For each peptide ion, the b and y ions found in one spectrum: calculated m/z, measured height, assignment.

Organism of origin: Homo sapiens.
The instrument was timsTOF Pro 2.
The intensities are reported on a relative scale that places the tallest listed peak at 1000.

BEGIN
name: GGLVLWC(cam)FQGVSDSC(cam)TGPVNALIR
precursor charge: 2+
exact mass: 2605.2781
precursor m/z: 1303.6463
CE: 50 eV
m/e	Relative intensity	assignment
288.203	149	y2
401.287	149	y3
440.287	729	b5
586.367	378	y5
626.366	581	b6
782.488	176	y7
839.510	365	y8
933.465	135	b8
940.557	284	y9
1061.524	324	b9
1100.588	514	y10
1217.614	149	b11
1302.647	487	y12
1304.646	1000	b12
1389.679	149	y13
1419.673	162	b13
1488.748	149	y14
1545.769	338	y15
END

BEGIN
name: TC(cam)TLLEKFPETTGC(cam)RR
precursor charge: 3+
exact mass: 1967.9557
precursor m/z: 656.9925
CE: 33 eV
m/e	Relative intensity	assignment
363.133	349	b3
375.687	730	y6 2+
626.317	778	y10 2+
649.320	381	y5
690.838	397	y11 2+
747.380	619	y12 2+
846.439	746	b7
854.446	1000	y14 2+
1090.560	190	b9
1219.603	413	b10
END

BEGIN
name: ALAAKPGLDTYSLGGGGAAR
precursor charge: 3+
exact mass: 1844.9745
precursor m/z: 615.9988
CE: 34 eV
m/e	Relative intensity	assignment
374.215	202	y4
431.236	490	y5
455.298	96	b5
488.258	231	y6
545.279	1000	y7
658.363	548	y8
745.395	394	y9
908.458	327	y10
938.531	231	b10
END